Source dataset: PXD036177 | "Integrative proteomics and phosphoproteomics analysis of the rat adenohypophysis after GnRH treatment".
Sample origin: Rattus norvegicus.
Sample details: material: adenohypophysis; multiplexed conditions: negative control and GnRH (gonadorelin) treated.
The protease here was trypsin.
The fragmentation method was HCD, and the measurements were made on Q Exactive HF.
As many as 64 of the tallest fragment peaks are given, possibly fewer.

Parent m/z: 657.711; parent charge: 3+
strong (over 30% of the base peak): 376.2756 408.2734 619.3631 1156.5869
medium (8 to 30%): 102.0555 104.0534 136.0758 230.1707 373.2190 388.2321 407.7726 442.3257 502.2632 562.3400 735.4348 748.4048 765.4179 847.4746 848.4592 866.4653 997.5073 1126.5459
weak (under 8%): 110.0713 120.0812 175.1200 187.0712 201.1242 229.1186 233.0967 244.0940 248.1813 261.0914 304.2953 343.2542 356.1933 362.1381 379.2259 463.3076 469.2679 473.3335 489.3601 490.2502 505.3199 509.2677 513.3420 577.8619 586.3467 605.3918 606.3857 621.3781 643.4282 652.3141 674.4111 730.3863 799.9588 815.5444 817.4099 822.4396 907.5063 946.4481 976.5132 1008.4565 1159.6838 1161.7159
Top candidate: [TMT6plex]-K[TMT6plex]LDPLESLDEPTR (secure, 99%)
Mods: a TMT 6/10/11-plex tag on the N-terminus and a TMT 6/10/11-plex tag on K1 | Theoretical neutral mass: 1970.1090 Da | Matched intensity: 39% | Bonds covered: 7 of 12 | Protein's organism: Rattus norvegicus | Observed mass: 1970.111 Da
Fragment annotation: 102.0555 Imm-E, 175.1200 y1, 230.1707 whole tag, 356.1933 y3-NH3, 373.2190 y3, 408.2734 b3^2, 502.2632 y4, 513.3420 b5^2, 577.8619 b6^2, 621.3781 b7^2, 730.3863 y6, 735.4348 b9^2, 799.9588 b10^2, 815.5444 b3, 817.4099 y7, 946.4481 y8, 1156.5869 y10
Probably co-isolated: [TMT6plex]-IVYC[Carbamidomethyl]TMEVEGGEK[TMT6plex] [z=3] - 376.2756 y1, 442.3257 b2, 505.3199 y2, 562.3400 y3, 619.3631 y4, 748.4048 y5, 765.4179 b4, 847.4746 y6, 866.4653 b5, 976.5132 y7, 997.5073 b6, 1126.5459 b7